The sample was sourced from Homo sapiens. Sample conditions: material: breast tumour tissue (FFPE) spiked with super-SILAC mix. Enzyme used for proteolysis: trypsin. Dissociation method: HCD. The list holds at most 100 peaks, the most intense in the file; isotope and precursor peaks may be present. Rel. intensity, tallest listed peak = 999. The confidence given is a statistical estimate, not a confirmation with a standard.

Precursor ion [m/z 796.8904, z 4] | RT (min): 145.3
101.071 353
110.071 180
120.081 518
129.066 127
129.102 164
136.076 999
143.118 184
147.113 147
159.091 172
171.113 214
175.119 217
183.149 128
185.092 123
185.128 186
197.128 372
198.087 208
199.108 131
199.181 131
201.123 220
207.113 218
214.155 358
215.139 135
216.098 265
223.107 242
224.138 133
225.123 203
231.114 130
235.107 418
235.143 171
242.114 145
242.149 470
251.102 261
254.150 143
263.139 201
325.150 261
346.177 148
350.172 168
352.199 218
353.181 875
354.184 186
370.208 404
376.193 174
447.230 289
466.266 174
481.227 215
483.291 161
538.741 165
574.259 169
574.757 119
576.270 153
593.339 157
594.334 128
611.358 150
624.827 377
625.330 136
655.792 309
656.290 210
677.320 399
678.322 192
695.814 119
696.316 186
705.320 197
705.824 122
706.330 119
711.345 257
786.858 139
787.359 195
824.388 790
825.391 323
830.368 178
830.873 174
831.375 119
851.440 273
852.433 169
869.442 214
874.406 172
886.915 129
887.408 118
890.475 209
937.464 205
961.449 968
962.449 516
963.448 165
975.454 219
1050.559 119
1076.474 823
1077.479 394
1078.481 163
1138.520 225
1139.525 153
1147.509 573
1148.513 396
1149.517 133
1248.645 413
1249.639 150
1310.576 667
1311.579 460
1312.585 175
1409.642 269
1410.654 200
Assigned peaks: a1 = 101.071, H immonium = 110.071, F immonium = 120.081, int AG = 129.066, Y immonium = 136.076, int GL-28 = 143.118, int GL = 171.113, y1 = 175.119, int AL = 185.128, int NT-18 = 198.087, int LS = 201.123, int YA-28 = 207.113, a2 = 214.155, int NT = 216.098, int SY-28 = 223.107, b2-18 = 224.138, b2-17 = 225.123, int YA = 235.107, int YV-28 = 235.143, b2 = 242.149, int SY = 251.102, int YV = 263.139, int SYV = 350.172, b3-18 = 352.199, b3-17 = 353.181, b3-17 isotope = 354.184, b3 = 370.208, y4 = 376.193, y5 = 447.230, b4-17 = 466.266, y9(2+) = 481.227, b4 = 483.291, y10(2+) = 538.741, y11(2+) = 574.259, y11(2+) isotope = 574.757, y6 = 576.270, b5-18 = 593.339, y12(2+) = 655.792, y12(2+) isotope = 656.290, y7 = 677.320, y7 isotope = 678.322, y13-18(2+) = 696.316, y13(2+) = 705.320, y13(2+) isotope = 705.824, y13(2+) 2nd isotope = 706.330, y14(2+) = 786.858, y14(2+) isotope = 787.359, y8 = 824.388, y8 isotope = 825.391, y15(2+) = 830.368, y15(2+) isotope = 830.873, y15(2+) 2nd isotope = 831.375, b9-18 = 851.440, b9 = 869.442, y16(2+) = 886.915, y9 = 961.449, y9 isotope = 962.449, y9 2nd isotope = 963.448, y10 = 1076.474, y10 isotope = 1077.479, y10 2nd isotope = 1078.481, y11 = 1147.509, y11 isotope = 1148.513, y11 2nd isotope = 1149.517, y12 = 1310.576, y12 isotope = 1311.579, y12 2nd isotope = 1312.585, y13 = 1409.642, y13 isotope = 1410.654
Match: QLQLQGGSGLNTGSALSYVYAN(+0.98)HFTEAGGSR
Probability correct: 99%
PTMs: deamidation on N22
Calculated monoisotopic mass: 3183.5221 Da
Matched intensity: 78%
Bond coverage: 18 of 30
Taxon: Homo sapiens
Observed mass: 3183.532 Da
Order not fixed by the main ion series: Q1-L2, Q5-G9, L10-A15, G28-S30